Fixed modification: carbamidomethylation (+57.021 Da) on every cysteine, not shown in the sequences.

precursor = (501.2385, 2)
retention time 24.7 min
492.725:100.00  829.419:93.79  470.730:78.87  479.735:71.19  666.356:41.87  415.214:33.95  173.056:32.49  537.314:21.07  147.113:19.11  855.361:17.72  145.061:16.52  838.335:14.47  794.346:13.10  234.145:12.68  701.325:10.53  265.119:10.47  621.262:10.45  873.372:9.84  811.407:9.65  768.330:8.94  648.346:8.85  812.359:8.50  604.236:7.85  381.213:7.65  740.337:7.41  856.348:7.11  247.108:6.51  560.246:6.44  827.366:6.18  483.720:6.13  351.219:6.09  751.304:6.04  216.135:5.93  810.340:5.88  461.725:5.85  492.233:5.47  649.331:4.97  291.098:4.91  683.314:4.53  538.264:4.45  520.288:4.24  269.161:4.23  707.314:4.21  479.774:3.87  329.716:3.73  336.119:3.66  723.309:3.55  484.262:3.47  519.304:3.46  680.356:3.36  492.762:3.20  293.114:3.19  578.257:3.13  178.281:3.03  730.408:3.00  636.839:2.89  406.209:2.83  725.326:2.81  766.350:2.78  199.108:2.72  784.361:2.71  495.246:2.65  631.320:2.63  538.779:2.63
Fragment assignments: 147.113 (y(1)+ +K), 234.145 (y(2)+ +S), 381.213 (y(3)+ +F), 537.314 (y(4)+ +R), 269.161 (y(4)++), 666.356 (y(5)+ +E), 829.419 (y(6)+ +Y), 415.214 (y(6)++), 173.056 (b(1)+ +[+43.0058]-E), 336.119 (b(2)+ +Y), 621.262 (b(4)+ +ER), 768.330 (b(5)+ +F), 855.361 (b(6)+ +S), 216.135 (y(2)-H2O+), 519.304 (y(4)-H2O+), 520.288 (y(4)-NH3+), 648.346 (y(5)-H2O+), 649.331 (y(5)-NH3+), 811.407 (y(6)-H2O+), 406.209 (y(6)-H2O++), 604.236 (b(4)-NH3+), 751.304 (b(5)-NH3+), 838.335 (b(6)-NH3+), 145.061 (a(1)+), 740.337 (a(5)+), 827.366 (a(6)+), 492.233 (precursor-H2O++), 492.725 (precursor-NH3++), 265.119 (internal YE-CO), 293.114 (internal YE)
Sequence: [+43.0058]-EYERFSK
Reliability: high
Calculated mass: 1000.4614 Da; Error: +1.0 ppm; Share of listed intensity explained: 63%; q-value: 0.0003; Observed mass: 1000.462 Da

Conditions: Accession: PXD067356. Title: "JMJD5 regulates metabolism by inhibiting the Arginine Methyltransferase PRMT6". Species listed for the study: Homo sapiens and Mus musculus. Experimental condition: genotype: JMJD5 wild type. The peptides result from digestion with trypsin. Fragmentation: HCD; instrument: Orbitrap Fusion Lumos.